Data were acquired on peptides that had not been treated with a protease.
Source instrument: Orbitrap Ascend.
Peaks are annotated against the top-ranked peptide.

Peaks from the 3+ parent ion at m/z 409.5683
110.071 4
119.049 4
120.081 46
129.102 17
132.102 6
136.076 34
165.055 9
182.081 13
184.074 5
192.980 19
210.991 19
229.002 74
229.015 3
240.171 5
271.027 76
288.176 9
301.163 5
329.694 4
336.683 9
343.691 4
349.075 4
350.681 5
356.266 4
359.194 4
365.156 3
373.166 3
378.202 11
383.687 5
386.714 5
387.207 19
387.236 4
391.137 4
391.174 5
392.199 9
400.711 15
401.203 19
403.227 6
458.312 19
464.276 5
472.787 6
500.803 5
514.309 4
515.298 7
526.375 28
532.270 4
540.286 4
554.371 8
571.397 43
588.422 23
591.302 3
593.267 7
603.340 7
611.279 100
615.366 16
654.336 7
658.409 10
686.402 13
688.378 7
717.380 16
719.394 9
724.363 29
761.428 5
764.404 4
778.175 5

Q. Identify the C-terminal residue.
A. Tyrosine, symbol Y.

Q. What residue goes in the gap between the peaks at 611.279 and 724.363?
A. The residue mass of leucine or isoleucine (L/I) is 113.084, which matches the gap of 113.084.

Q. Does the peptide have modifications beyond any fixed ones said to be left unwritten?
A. No, nothing to report.

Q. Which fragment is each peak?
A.
ion	m/z
imm(F)	120.081
b2^2	129.102
imm(Y)	136.076
y1	182.081
b2-NH3	240.171
b3	356.266
b8-NH3^2	464.276
b8^2	472.787
b9-H2O^2	514.309
y5-H2O	593.267
y5	611.279
y6	724.363

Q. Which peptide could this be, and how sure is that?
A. KKVFLGRDTY, probability 99%

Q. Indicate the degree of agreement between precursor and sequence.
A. Using the theoretical m/z of 409.5679, one obtains an error of +0.9 ppm.

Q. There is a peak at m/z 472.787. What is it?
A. That peak, m/z 472.787, is b8^2: the first 8 residues (KKVFLGRD), charge 2+.

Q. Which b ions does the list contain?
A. b2, b3 and b8.